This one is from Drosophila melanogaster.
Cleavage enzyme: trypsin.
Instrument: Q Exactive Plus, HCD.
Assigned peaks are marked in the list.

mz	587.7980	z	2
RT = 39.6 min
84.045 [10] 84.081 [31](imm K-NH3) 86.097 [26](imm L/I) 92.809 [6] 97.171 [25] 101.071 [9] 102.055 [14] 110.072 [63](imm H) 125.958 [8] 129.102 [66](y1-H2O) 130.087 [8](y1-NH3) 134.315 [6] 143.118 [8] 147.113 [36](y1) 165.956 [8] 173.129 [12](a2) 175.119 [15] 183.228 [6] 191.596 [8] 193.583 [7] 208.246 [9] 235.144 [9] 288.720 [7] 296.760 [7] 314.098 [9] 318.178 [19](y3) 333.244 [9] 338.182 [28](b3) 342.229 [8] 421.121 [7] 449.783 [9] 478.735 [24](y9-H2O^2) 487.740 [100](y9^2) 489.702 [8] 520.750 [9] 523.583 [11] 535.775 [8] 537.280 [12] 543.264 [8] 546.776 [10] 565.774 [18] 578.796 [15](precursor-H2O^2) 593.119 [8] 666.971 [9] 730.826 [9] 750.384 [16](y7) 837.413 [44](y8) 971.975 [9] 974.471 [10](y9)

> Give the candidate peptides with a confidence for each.
SLHSSTMIGNK (secure, 99%)